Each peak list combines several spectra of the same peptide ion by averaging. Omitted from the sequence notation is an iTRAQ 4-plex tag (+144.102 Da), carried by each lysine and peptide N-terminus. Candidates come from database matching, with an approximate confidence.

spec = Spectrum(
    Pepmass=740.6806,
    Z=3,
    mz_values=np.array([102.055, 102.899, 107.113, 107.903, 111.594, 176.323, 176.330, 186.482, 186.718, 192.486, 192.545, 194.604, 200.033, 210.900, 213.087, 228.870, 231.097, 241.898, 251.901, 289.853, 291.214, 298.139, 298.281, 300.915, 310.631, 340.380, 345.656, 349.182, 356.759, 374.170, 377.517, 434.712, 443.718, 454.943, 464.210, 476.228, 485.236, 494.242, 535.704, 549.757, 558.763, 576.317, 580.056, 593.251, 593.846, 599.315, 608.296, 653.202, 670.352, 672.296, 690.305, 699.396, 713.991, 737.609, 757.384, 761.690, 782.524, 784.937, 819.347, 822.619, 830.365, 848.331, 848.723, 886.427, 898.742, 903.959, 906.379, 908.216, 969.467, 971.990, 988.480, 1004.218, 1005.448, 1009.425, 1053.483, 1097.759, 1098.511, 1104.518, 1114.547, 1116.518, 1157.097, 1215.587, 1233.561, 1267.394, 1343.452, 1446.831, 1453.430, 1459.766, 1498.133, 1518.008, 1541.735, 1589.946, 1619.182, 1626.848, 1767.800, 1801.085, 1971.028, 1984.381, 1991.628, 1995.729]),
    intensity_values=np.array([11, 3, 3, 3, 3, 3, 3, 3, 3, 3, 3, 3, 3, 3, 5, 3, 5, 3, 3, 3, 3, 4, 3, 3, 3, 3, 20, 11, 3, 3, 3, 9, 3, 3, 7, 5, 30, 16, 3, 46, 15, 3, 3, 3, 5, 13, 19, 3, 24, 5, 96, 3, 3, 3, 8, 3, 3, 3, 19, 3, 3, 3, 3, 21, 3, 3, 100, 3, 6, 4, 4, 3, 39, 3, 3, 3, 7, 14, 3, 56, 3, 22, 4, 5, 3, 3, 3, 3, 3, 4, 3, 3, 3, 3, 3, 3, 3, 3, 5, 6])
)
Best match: EDPIASETEVVSEPEDSSR
Certainty: 99%
Modified residues: only the fixed ones; Calculated mass: 2219.0199 Da; Explained intensity: 58%; Bonds covered: 13 of 18; Order not fixed by the main ion series: E1-I4, S17-R19
Annotated peaks:
| m/z | ion |
|---|---|
| 906.379 | y(8) |
| 690.305 | y(6) |
| 1116.518 | b(9) |
| 1005.448 | y(9) |
| 670.352 | b(5) |
| 1215.587 | b(10) |
| 886.427 | b(7) |
| 345.656 | y(6)++ |
| 819.347 | y(7) |
| 1104.518 | y(10) |
| 599.315 | b(4) |
| 349.182 | y(3) |
| 102.055 | imm(E) |
| 757.384 | b(6) |
| 464.210 | y(4) |
| 1098.511 | b(9)-H2O |
| 969.467 | b(8)-H2O |
| 213.087 | int DP |
| 672.296 | y(6)-H2O |
| 231.097 | int ET |
| 1233.561 | y(11) |
| 593.251 | y(5) |

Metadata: Sample species: Plasmodium falciparum. How were the ions fragmented? By HCD.